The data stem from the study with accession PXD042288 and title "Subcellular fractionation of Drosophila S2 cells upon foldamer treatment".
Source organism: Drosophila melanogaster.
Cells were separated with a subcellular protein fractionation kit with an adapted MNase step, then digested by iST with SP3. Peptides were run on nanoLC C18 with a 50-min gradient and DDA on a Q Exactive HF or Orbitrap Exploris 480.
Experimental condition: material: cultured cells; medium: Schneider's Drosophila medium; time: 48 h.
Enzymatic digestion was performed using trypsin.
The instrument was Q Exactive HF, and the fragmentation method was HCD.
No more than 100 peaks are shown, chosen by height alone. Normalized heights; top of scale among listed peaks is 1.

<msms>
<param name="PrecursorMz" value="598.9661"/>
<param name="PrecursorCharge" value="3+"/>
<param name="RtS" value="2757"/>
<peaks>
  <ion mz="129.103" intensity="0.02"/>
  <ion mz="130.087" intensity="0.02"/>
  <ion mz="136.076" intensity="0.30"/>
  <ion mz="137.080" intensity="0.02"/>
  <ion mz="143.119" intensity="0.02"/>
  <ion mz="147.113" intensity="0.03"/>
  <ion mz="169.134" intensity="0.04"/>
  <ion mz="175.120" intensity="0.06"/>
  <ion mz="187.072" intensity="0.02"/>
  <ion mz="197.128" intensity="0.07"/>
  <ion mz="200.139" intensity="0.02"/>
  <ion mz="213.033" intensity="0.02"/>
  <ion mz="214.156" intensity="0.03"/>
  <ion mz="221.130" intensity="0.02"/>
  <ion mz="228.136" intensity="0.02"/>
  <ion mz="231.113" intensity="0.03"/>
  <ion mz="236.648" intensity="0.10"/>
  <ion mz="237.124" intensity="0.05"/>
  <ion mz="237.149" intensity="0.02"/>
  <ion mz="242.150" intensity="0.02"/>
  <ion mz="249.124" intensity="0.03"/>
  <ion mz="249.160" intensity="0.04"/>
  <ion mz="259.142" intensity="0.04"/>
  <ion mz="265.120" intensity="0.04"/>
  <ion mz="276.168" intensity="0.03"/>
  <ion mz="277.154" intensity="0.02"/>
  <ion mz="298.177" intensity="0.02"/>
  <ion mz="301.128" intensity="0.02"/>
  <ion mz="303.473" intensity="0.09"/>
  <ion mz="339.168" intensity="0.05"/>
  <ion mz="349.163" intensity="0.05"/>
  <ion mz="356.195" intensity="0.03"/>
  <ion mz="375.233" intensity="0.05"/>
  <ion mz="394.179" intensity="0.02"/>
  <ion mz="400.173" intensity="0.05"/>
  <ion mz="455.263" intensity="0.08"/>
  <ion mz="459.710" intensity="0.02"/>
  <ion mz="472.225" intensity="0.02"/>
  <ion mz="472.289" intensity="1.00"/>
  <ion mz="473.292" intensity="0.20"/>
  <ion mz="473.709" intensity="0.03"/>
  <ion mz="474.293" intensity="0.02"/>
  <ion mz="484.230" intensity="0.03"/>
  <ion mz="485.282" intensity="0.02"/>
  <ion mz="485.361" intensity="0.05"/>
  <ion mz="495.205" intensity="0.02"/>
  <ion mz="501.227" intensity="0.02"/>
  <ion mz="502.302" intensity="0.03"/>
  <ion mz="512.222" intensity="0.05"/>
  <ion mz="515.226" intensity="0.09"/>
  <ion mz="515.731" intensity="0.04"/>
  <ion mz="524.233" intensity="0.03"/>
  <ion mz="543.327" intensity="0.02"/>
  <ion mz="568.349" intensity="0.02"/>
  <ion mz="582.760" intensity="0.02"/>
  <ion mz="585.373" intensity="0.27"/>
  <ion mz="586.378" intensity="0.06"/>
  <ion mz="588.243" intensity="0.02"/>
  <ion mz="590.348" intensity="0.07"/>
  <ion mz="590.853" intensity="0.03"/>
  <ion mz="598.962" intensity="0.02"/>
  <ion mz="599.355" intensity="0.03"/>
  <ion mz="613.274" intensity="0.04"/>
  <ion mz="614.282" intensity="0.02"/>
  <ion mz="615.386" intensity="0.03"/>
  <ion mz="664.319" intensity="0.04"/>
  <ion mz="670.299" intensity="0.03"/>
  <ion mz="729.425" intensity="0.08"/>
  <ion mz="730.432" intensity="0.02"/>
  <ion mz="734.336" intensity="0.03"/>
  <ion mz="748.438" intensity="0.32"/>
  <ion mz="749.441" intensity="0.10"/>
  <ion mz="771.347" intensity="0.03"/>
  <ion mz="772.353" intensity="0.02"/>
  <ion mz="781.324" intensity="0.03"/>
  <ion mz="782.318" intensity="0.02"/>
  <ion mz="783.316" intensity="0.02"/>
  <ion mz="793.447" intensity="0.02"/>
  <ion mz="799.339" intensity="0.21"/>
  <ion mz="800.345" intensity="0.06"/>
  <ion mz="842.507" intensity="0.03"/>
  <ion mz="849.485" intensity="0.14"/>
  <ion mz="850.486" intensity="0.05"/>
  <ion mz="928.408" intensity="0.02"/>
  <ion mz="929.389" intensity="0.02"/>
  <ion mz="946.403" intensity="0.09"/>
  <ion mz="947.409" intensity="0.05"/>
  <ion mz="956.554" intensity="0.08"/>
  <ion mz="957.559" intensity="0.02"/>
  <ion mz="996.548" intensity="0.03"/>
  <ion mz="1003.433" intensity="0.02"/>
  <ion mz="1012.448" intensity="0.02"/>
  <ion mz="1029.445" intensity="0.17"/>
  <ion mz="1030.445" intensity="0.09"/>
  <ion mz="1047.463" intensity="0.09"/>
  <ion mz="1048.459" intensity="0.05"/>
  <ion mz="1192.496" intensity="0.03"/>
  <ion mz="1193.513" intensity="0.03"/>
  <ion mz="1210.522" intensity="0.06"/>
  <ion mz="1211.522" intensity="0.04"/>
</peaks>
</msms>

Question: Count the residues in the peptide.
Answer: Residues: 15.

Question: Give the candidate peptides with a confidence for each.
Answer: {"PNHYTGEFTYLPVTR": "secure, 99%"}

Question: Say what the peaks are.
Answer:
136.076	immonium Y
137.080	immonium Y 13C
169.134	internal PV-CO
175.120	y1
187.072	internal GE
197.128	internal PV
221.130	internal FT-CO
228.136	y4-NH3++
231.113	internal FT-H2O
236.648	y4++
237.124	internal YT-CO
237.149	y4++ 13C
249.124	internal FT
249.160	internal YL-CO
259.142	y2-NH3
265.120	internal YT
276.168	y2
277.154	internal YL
298.177	internal PVT
301.128	internal HY
349.163	b3
375.233	y3
400.173	b7++
455.263	y4-NH3
472.289	y4
473.292	y4 13C
473.709	b8++
474.293	y4 13C2
484.230	a4
495.205	b4-NH3
512.222	b4
515.226	b9-H2O++
515.731	b9-H2O++ 13C
524.233	b9++
568.349	y5-NH3
585.373	y5
586.378	y5 13C
598.962	p+++
613.274	b5
614.282	b5 13C
670.299	b6
748.438	y6
749.441	y6 13C
771.347	a7
772.353	a7 13C
781.324	b7-H2O
782.318	b7-NH3
783.316	b7-NH3 13C
799.339	b7
800.345	b7 13C
849.485	y7
850.486	y7 13C
928.408	b8-H2O
929.389	b8-NH3
946.403	b8
947.409	b8 13C
996.548	y8
1029.445	b9-H2O
1030.445	b9-H2O 13C
1047.463	b9
1048.459	b9 13C
1192.496	b10-H2O
1210.522	b10
1211.522	b10 13C

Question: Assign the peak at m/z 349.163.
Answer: Peak m/z 349.163 -> b3: the first 3 residues (PNH), charge 1+.

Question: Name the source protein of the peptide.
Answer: Cathepsin D (cathD, Q7K485), residues 235 to 249.

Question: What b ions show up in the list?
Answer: b3, b4, b5, b6, b7, b8, b9 and b10.

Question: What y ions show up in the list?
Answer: y1, y2, y3, y4, y5, y6, y7 and y8.